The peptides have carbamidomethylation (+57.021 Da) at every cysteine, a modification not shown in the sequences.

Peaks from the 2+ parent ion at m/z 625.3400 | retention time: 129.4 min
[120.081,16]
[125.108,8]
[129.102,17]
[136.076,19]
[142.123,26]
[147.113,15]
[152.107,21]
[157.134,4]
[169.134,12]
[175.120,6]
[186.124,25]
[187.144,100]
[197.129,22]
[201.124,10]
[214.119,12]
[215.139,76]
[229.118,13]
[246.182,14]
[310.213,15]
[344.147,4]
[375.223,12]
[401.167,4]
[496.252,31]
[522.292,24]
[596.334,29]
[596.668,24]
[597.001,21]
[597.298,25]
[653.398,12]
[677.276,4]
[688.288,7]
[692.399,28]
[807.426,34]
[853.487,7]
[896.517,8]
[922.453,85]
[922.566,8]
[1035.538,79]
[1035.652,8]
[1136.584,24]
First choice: LTIDDGIFEVK
Conf.: firm, 99%
Molecular formula: C57H92N12O19; Monoisotopic mass: 1248.6602 Da; Cleavages seen: 9 of 10; Measured neutral mass: 1248.665 Da
Fragment matches: 120.081: imm F; 129.102: y1-H2O+; 147.113: y1+; 187.144: a2+; 197.129: b2-H2O+; 201.124: int ID-CO; 215.139: b2+; 229.118: int ID; 246.182: y2+; 310.213: b3-H2O+; 344.147: int IDD; 375.223: y3+; 401.167: int IDDG; 522.292: y4+; 692.399: y6+; 807.426: y7+; 922.453: y8+; 1035.538: y9+; 1136.584: y10+

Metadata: Derived from Homo sapiens. Recorded for this sample: strain: K562; material: cytoplasmic fraction; extract: total protein; method: nanoLC-MS/MS Q Exactive Plus, data-dependent. Fragmentation method: HCD.